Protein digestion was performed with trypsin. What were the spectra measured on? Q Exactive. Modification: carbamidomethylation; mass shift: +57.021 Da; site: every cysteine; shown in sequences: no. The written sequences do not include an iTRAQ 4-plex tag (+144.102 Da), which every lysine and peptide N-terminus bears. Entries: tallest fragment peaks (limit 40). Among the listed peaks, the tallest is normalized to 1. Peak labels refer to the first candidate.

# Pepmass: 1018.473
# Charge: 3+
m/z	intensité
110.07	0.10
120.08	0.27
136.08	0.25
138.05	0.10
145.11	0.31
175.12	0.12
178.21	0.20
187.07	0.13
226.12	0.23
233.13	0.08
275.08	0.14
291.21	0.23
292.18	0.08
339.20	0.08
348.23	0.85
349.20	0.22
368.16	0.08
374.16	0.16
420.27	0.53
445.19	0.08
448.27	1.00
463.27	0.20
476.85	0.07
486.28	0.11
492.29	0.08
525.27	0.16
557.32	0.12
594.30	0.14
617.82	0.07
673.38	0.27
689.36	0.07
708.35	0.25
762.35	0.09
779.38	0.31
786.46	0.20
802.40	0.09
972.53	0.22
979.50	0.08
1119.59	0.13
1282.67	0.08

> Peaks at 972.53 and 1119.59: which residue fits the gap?
They sit 147.06 apart, and that matches phenylalanine (F) (residue mass 147.07).

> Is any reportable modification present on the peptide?
Nope.

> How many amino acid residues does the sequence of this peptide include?
25 amino acid residues.

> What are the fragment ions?
120.08 = imm(F) | 136.08 = imm(Y) | 145.11 = whole tag | 187.07 = int. GE | 226.12 = int. PQ | 275.08 = int. CN | 291.21 = y1 | 292.18 = b1 | 339.20 = int. PQI | 348.23 = y2 | 349.20 = b2 | 368.16 = int. FYG | 420.27 = a3 | 448.27 = b3 | 463.27 = y3 | 525.27 = int. PQIGE | 594.30 = y4 | 673.38 = b5 | 708.35 = y5 | 762.35 = y6-17 | 779.38 = y6 | 786.46 = b6 | 972.53 = b8 | 979.50 = y8 | 1119.59 = b9 | 1282.67 = b10

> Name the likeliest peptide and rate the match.
FGVPQIGEFYGATECNCSIANMDGK (99%)

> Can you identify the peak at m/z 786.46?
The peak at m/z 786.46 belongs to b6, i.e. the first 6 residues (FGVPQI), charge 1+.

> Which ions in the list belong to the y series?
y1, y2, y3, y4, y5, y6 and y8.

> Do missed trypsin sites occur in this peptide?
It has none.

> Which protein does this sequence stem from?
Long-chain fatty acid transport protein 1 (Slc27a1, Q60714), residues 378 to 402.